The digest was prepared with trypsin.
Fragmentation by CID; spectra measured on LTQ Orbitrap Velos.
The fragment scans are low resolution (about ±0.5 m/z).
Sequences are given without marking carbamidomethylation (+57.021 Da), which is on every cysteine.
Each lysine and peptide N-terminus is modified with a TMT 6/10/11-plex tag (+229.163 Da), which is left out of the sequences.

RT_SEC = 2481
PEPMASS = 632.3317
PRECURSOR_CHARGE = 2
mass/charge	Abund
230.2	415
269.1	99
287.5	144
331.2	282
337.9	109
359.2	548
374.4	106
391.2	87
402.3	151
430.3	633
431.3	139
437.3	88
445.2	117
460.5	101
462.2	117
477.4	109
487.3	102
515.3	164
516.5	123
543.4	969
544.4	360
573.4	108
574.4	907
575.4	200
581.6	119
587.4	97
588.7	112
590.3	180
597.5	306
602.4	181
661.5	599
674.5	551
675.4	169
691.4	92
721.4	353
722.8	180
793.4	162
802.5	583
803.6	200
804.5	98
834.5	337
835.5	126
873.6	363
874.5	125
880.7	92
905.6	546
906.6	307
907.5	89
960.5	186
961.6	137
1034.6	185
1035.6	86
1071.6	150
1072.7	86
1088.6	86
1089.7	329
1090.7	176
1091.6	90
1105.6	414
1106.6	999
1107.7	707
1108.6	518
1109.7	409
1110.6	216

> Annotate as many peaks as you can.
y_3 391.2, y_4 462.2, y_5 590.3, y_6 721.4, y_7 834.5, y_8 905.6, b_1 359.2, b_2 430.3, b_3 543.4, b_4 674.5, b_5 802.5, b_6 873.6, b_7 960.5, b_8 1089.7, y_5-NH3 573.4, b_8-H2O 1071.6, a_1 331.2, a_2 402.3, b_2 13C 431.3, b_3 13C 544.4, b_4 13C 675.4, b_5 13C 803.6, y_7 13C 835.5, b_6 13C 874.5, y_8 13C 906.6, b_7 13C 961.6, b_8-H2O 13C 1072.7, b_8 13C 1090.7

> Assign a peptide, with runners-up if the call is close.
EALMQASER
Reliability: 99%